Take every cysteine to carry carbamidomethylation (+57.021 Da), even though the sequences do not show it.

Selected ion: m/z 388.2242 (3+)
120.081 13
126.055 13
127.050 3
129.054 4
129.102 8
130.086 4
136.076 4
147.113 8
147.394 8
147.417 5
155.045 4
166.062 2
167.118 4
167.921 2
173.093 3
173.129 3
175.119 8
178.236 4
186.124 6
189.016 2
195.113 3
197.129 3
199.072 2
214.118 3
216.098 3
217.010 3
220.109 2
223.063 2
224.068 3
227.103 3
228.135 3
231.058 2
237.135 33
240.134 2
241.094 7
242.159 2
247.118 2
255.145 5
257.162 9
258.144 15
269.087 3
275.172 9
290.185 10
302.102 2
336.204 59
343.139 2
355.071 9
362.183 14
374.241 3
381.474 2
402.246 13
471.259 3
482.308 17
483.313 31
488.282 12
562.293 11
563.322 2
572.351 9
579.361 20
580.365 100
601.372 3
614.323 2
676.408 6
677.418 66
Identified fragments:
y1+ +K	147.113
y2+ +Q	275.172
y3+ +V	374.241
y4+ +N	488.282
y5+ +L	601.372
b2+ +VH	237.135
b3+ +V	336.204
b5+ +PE	562.293
y1-H2O+	129.102
y1-NH3+	130.086
y2-H2O+	257.162
y2-NH3+	258.144
y4-NH3+	471.259
What it could be: {"VHVPELNVQK": 0.99}
Mods: none; Formula: C52H87N15O15; Theoretical neutral mass: 1161.6506 Da; Error: +0.1 ppm; Explained intensity: 29%; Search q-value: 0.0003

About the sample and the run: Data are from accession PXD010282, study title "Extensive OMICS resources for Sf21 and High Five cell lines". Species in the dataset: Spodoptera frugiperda and Trichoplusia ni. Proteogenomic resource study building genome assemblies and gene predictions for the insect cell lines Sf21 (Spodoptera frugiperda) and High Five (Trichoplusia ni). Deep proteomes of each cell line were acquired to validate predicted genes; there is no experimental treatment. Recorded for this sample: strain: High Five; material: cells; extract: tryptic peptides, high pH reversed-phase prefractionated; method: MaxQuant Andromeda peak list, HCD FTMS. Proteolysis: trypsin. Where isotope peaks gave a fragment's charge, it was converted to its singly charged m/z.